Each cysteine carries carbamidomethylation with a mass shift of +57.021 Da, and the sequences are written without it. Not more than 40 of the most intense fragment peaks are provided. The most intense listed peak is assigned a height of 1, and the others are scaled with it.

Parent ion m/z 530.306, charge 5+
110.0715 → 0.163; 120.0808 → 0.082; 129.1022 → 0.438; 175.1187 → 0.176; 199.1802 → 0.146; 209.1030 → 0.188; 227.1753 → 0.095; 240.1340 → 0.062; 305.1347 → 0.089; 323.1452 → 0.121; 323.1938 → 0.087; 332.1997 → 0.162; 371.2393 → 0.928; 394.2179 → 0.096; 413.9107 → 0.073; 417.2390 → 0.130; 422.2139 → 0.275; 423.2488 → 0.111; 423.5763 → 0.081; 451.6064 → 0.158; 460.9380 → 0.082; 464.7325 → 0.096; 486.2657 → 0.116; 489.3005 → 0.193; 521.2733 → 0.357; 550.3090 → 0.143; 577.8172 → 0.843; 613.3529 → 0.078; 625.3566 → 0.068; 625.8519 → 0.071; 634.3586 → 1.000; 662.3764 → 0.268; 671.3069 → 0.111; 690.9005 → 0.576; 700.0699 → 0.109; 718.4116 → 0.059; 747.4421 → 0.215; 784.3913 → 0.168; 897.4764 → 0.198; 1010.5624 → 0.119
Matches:
#1 HANVKIFSEKLLLLLNRGDDPVR [0.99]
Intensity explained: 78%
Bonds covered: 15 of 22
From protein: NCK-interacting protein with SH3 domain (NCKIPSD, Q9NZQ3)
Location: 580-602
Taxon: Homo sapiens
Observed mass: 2646.494 Da
Assignments: 175.1187 = y1, 371.2393 = y3, 486.2657 = y4, 464.7325 = y8^2, 521.2733 = y9^2, 613.3529 = y16^3, 662.3764 = y17^3, 700.0699 = y18^3, 209.1030 = b2, 323.1452 = b3, 422.2139 = b4, 550.3090 = b5, 332.1997 = b6^2, 577.8172 = b10^2, 634.3586 = b11^2, 690.9005 = b12^2, 460.9380 = b12^3, 747.4421 = b13^2, 305.1347 = b3-H2O, 323.1938 = b6-H2O^2, 625.3566 = b11-H2O^2, 625.8519 = b11-NH3^2, 394.2179 = a4, 199.1802 = internal LL-CO, 227.1753 = internal LL, 110.0715 = imm. H, 120.0808 = imm. F

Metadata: Species sampled: Homo sapiens. The protein sample was treated with trypsin for digestion. MS2 fragmentation method: HCD.